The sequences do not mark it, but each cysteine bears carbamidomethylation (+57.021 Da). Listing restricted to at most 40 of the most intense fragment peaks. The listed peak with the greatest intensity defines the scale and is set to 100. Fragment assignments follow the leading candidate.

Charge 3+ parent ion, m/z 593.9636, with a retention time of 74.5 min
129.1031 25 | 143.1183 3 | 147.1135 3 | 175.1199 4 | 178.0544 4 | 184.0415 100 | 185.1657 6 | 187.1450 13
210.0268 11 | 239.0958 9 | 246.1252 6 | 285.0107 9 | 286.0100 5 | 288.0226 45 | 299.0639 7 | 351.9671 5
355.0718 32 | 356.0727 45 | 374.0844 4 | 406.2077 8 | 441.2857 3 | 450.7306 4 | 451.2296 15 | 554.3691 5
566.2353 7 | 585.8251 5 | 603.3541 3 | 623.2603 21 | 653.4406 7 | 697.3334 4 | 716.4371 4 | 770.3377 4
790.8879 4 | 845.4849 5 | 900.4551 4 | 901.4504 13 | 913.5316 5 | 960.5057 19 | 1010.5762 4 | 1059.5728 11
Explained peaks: y1 at 175.1199, y4 at 406.2077, b4 at 441.2857, b5 at 554.3691, y5 at 566.2353, y6 at 623.2603, b6 at 653.4406, y7 at 770.3377, y15++ at 790.8879, b10 at 1010.5762
Peptide call: KAQILVAGDNFGCGSSR
Estimated confidence: 0.90
PTMs: only the fixed ones
Elemental formula: C74H122N24O25S
Monoisotopic mass: 1778.8734 Da
Cleavages seen: 9 of 16
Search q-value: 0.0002
Measured neutral mass: 1778.869 Da

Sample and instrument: Enzyme used for proteolysis: trypsin. Spectrometer: Q Exactive.